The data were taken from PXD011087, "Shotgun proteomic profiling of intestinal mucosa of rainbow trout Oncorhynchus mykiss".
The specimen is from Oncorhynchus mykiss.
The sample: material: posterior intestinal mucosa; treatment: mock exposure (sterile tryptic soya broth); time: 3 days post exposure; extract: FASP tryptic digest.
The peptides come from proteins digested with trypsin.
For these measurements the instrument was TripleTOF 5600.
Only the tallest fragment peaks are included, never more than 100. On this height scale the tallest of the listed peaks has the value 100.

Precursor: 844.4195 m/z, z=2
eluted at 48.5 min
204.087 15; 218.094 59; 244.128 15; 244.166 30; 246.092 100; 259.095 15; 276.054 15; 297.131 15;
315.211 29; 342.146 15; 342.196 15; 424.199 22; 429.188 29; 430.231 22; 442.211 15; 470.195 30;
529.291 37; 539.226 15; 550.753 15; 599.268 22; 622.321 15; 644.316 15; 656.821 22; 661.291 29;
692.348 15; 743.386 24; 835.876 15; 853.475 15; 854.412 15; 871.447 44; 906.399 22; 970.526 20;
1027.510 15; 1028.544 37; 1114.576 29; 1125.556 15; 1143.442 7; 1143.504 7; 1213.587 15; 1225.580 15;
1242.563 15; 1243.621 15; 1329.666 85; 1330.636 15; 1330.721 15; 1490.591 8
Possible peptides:
1. NMISQSGVQVDVDAPK, probability 99%
Intensity explained: 55% | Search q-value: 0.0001 | Neutral mass: 1686.824 Da | Residues the ladder does not order: N1-M2, S4-Q5, D13-A14, P15-K16
Annotated peaks:
244.17,y2
430.23,y4
529.29,y5
644.32,y6
743.39,y7
871.45,y8
970.53,y9
1114.58,y11
1329.67,y13
246.09,b2
661.29,b6
854.41,y8-NH3
656.82,y13-NH3²⁺
342.15,b3-NH3
429.19,b4-NH3
218.09,a2
244.13,int SGV